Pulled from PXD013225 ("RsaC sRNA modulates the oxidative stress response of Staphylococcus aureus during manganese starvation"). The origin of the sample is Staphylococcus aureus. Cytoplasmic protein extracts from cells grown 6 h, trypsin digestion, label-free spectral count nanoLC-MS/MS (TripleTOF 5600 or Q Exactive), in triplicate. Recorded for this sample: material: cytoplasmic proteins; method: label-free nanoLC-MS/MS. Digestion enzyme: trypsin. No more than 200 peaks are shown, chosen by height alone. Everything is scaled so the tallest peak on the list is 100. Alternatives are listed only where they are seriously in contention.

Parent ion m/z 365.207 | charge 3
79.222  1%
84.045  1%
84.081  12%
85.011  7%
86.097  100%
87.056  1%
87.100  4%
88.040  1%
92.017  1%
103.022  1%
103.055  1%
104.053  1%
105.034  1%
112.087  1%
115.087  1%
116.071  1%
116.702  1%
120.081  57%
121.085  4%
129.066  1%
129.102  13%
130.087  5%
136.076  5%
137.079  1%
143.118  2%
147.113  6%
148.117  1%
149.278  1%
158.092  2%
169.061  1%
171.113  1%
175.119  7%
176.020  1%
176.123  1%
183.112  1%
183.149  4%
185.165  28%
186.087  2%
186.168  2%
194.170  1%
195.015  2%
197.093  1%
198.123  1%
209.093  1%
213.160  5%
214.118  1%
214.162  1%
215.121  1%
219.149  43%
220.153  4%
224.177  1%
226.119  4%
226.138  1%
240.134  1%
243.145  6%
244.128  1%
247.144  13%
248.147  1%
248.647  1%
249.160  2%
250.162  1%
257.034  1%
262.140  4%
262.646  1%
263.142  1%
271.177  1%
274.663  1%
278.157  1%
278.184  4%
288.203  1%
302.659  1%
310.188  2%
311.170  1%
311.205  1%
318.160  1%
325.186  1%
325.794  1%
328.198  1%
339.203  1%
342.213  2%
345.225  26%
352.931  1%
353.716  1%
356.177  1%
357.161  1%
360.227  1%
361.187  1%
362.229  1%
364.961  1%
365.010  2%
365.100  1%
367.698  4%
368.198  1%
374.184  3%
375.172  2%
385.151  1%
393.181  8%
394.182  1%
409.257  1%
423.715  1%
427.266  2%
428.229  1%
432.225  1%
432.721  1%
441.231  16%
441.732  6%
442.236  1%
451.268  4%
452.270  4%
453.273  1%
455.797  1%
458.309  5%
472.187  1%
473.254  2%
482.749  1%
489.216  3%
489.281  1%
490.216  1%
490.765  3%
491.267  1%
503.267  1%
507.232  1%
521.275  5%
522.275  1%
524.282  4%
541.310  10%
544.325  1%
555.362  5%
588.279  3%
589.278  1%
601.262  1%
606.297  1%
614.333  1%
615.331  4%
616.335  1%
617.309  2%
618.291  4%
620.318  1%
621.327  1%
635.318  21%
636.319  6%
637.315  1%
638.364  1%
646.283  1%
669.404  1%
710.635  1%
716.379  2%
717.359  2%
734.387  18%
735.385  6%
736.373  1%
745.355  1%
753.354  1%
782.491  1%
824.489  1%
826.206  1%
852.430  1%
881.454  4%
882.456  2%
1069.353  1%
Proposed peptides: {"IVFVNKMDK": "99%"}
Mods: none; Monoisotopic mass: 1092.6002 Da; Cleavages seen: 8 of 8; Residues whose order the peaks leave open: none
Annotated peaks: immonium K-NH3 (84.081) | immonium L/I (86.097) | immonium N (87.056) | immonium L/I M+1 (87.100) | immonium D (88.040) | immonium M (104.053) | immonium F (120.081) | immonium F M+1 (121.085) | y1-H2O (129.102) | y1-NH3 (130.087) | y1 (147.113) | y1 M+1 (148.117) | a2 (185.165) | a2 M+1 (186.168) | y3++ (197.093) | b2 (213.160) | int VN (214.118) | b2 M+1 (214.162) | int VF-CO (219.149) | int VF-CO M+1 (220.153) | int NK (243.145) | y2-H2O (244.128) | int VF (247.144) | int VF M+1 (248.147) | y2 (262.140) | y2 M+1 (263.142) | y5++ (318.160) | int VNK (342.213) | b3 (360.227) | int FVN (361.187) | y6++ (367.698) | y6++ M+1 (368.198) | int NKM (374.184) | y3-H2O (375.172) | y3 (393.181) | y3 M+1 (394.182) | y7-H2O++ (432.225) | y7-NH3++ (432.721) | y7++ (441.231) | y7++ M+1 (441.732) | y7++ M+2 (442.236) | int VNKM (473.254) | int NKMD (489.216) | int FVNK (489.281) | int NKMD M+1 (490.216) | y8++ (490.765) | y8++ M+1 (491.267) | y4-H2O (503.267) | y4 (521.275) | y4 M+1 (522.275) | y5-H2O (617.309) | y5-NH3 (618.291) | y5 (635.318) | y5 M+1 (636.319) | y6-H2O (716.379) | y6-NH3 (717.359) | y6 (734.387) | y6 M+1 (735.385) | y7 (881.454) | y7 M+1 (882.456)
Probable co-eluting peptide: GQKINPIGLR (3+), giving y1 (175.119) | b2 (186.087) | y2 (288.203) | y3 (345.225) | b4 (427.266) | y4 (458.309) | b5 (541.310) | y5 (555.362) | b6 (638.364) | y6 (669.404) | y7 (782.491)